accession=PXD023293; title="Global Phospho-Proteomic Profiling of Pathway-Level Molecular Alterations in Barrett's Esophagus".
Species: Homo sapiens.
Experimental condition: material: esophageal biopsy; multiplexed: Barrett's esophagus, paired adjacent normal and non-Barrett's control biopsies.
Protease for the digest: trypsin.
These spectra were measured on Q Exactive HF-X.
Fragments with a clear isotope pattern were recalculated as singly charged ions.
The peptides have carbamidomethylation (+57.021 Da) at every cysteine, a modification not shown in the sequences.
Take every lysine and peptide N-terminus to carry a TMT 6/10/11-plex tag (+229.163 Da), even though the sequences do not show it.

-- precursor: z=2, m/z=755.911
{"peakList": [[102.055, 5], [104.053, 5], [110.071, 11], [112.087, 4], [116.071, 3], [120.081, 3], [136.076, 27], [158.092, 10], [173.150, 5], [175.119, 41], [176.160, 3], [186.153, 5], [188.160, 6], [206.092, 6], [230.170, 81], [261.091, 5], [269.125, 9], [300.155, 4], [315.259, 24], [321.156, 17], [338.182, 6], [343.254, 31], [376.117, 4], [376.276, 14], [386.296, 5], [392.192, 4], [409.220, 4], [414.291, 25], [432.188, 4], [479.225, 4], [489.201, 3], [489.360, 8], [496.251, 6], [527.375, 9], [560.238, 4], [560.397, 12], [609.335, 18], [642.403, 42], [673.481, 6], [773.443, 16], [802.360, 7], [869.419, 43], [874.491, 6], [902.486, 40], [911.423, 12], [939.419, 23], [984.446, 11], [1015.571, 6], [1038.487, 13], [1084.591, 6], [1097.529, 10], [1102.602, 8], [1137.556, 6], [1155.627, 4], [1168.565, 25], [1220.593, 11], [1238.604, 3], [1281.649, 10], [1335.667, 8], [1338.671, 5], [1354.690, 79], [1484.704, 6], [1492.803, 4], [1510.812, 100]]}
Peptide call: LALDMEISAYR (prob. 99%)
Modifications: only the fixed ones; Elemental formula: C64[13C]4H112N15[15N]O20S; Monoisotopic mass: 1509.8064 Da; Protein's organism: Homo sapiens; Measured neutral mass: 1509.807 Da; Order taken from the database: none
Assignments:
102.055,imm E
104.053,imm M
112.087,imm R-NH3
136.076,imm Y
158.092,y1-NH3
175.119,y1
230.170,intact tag
261.091,int. ME
300.155,int. ALD
315.259,a1
321.156,y2-NH3
338.182,y2
343.254,b1
376.117,int. DME
386.296,a2
392.192,y3-NH3
409.220,y3
414.291,b2
479.225,y4-NH3
489.201,int. LDME
496.251,y4
527.375,b3
609.335,y5
642.403,b4
773.443,b5
869.419,y7
874.491,a6
902.486,b6
984.446,y8
1015.571,b7
1084.591,b8-H2O
1097.529,y9
1102.602,b8
1155.627,b9-H2O
1168.565,y10
1510.812,p